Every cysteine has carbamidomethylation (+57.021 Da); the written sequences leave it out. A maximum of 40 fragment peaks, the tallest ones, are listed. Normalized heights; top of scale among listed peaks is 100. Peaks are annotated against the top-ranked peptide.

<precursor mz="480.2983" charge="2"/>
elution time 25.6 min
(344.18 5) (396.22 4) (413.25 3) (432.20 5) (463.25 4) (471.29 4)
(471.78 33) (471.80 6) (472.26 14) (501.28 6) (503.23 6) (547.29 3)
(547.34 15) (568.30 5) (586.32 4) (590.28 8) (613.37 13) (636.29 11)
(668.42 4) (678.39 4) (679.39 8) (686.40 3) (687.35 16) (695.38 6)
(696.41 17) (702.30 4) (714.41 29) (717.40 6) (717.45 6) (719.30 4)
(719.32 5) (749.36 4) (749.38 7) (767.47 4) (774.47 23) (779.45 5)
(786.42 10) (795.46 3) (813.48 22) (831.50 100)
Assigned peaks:
547.34: y5
717.45: y7 +GI
774.47: y8 +G
831.50: y9 +G
413.25: b5
613.37: b7 +LS
714.41: b8 +T
813.48: b9 +V
396.22: b5-NH3
696.41: b8-H2O
795.46: b9-H2O
471.29: precursor-H2O²⁺
471.78: precursor-NH3²⁺
Suggested sequence: KGGGILSTVK (prob. 99%)
Elemental formula: C42H78N12O13 | Calculated monoisotopic mass: 958.5811 Da | Bonds covered: 7 of 9 | Protein: Imidazolonepropionase (NEF87_001146, A0ABY6HMX3) | Organism: Candidatus Lokiarchaeum | Order not shown by the fragments: G4-I5, L6-S7

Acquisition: The sample derives from Candidatus Lokiarchaeum ossiferum. The protein sample was treated with trypsin for digestion. The instrument in this experiment was timsTOF HT.